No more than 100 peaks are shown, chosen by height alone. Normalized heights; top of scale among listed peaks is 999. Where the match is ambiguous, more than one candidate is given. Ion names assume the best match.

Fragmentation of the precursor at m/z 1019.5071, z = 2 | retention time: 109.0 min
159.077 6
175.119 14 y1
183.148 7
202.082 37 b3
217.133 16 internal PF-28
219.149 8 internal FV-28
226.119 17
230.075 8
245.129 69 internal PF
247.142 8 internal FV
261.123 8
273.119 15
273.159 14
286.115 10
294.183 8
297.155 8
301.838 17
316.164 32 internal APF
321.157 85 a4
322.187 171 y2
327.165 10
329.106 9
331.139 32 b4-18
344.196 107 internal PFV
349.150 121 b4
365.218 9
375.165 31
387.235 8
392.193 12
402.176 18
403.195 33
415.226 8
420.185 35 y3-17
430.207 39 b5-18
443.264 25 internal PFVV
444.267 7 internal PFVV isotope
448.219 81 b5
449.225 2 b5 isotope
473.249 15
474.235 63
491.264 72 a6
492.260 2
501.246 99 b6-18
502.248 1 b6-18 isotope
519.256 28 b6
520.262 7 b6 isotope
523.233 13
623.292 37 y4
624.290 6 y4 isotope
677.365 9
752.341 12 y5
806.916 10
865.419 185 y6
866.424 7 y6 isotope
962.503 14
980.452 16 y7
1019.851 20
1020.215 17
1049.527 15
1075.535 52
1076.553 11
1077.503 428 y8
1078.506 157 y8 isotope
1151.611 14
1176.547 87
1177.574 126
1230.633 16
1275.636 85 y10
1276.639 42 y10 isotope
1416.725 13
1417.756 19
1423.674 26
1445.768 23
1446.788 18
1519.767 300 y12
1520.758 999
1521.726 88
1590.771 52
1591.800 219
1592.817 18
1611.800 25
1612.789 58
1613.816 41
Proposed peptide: SGGFVAPFVVPDLEWDFR
Confidence in the match: high
Alternative assignments: none
Modifications: none; Molecular formula: C98H136N22O26; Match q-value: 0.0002; Species: Sordaria macrospora; Cleavage: one end was not made by the enzyme

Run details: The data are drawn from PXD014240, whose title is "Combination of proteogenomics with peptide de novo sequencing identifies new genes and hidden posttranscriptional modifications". The specimen is from Sordaria macrospora. Proteogenomics study refining the genome annotation of the model fungus Sordaria macrospora by combining database searches, six-frame translation and de novo peptide sequencing. Wild-type mycelium was grown in different media (BMM, CM, SWG) and for different times (2 to 7 days) to cover developmental and physiological states, including detection of A-to-I RNA editing events. Sample conditions: strain: R19027 (wild type); genotype: wild type; genome: PRJNA391581; material: mycelium; time: 7 days; medium: BMM liquid medium; method: trypsin digestion, pH 8. Peptides were produced with trypsin as the protease.